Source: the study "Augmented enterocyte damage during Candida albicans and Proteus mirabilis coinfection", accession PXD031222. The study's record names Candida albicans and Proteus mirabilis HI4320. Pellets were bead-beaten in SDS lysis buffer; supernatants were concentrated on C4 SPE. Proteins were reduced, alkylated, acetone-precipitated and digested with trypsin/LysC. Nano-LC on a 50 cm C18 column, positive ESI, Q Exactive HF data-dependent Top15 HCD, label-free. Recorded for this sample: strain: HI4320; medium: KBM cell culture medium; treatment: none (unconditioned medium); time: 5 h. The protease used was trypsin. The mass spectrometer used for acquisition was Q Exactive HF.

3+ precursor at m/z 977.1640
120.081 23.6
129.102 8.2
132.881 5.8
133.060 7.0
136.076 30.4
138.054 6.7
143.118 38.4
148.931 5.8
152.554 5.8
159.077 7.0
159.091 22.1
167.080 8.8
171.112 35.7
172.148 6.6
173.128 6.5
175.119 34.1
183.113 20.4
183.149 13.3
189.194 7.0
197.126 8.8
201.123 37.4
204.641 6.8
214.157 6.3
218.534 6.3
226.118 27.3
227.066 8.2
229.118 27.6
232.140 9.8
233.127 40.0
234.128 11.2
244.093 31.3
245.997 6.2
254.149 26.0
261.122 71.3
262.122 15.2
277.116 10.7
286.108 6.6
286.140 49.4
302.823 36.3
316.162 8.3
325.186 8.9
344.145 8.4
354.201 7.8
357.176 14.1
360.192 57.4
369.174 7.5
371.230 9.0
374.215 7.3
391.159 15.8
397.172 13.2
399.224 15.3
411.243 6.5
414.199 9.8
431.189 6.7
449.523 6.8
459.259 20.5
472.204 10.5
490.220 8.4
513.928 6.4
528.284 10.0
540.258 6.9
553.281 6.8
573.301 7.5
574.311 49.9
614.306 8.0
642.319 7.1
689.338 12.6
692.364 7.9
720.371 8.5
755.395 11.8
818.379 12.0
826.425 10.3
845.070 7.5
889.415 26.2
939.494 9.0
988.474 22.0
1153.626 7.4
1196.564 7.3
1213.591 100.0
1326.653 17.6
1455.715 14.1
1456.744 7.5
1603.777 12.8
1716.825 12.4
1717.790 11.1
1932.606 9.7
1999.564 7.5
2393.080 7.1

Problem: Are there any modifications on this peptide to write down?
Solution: No modification to report.

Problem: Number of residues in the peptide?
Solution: Number of residues: 25.

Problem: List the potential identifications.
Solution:
1. GLDIDQLPYVVNFELPQVAEDYVHR | 99%

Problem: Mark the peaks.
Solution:
120.081 Imm-F
136.076 Imm-Y
143.118 a2
171.112 b2
175.119 y1
286.140 b3
325.186 internal PQV
344.145 internal DID
357.176 internal IDQ
360.192 internal PYV
371.230 a4
391.159 internal NFE
399.224 b4
411.243 y3
459.259 internal PYVV
472.204 internal DIDQ
573.301 internal PYVVN
574.311 y4
642.319 b6
689.338 y5
720.371 internal PYVVNF
755.395 b7
818.379 y6
889.415 y7
988.474 y8
1196.564 y10-NH3
1213.591 y10
1455.715 y12
1456.744 b13-H2O
1603.777 b14
1716.825 y14